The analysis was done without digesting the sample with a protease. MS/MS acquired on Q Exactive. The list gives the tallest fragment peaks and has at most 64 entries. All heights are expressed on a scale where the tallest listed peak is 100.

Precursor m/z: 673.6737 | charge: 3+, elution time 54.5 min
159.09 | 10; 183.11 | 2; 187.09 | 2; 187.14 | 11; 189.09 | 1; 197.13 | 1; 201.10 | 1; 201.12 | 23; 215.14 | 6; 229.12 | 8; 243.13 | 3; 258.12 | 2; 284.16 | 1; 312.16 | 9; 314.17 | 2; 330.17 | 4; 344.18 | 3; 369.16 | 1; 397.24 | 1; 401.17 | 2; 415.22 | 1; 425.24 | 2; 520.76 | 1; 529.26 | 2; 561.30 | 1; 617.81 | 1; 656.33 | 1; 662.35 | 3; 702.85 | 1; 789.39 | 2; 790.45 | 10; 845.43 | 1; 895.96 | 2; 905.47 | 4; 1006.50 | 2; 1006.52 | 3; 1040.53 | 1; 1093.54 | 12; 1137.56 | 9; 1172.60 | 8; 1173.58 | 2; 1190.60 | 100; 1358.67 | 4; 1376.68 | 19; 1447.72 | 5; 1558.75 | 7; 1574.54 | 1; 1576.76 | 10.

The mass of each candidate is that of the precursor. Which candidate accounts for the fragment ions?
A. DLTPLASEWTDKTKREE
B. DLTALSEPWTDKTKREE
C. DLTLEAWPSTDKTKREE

Candidate C.

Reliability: almost certain, 99%
Annotated peaks: 159.09 is W immonium, 187.14 is LT-CO internal, 189.09 is ST internal, 197.13 is LT-H2O internal, 201.12 is a2+, 215.14 is LT internal, 229.12 is b2+, 243.13 is LE internal, 258.12 is AW internal, 312.16 is b3-H2O+, 314.17 is LEA internal, 330.17 is b3+, 344.18 is TLE internal, 401.17 is PSTD internal, 415.22 is TLEA internal, 425.24 is b4-H2O+, 529.26 is PSTDK internal, 561.30 is y4+, 662.35 is y5+, 790.45 is y6+, 845.43 is y14++, 895.96 is y15++, 905.47 is y7+, 1006.52 is y8+, 1093.54 is y9+, 1172.60 is y10-H2O+, 1173.58 is y10-NH3+, 1190.60 is y10+, 1358.67 is y11-H2O+, 1376.68 is y11+, 1447.72 is y12+, 1558.75 is y13-H2O+, 1576.76 is y13+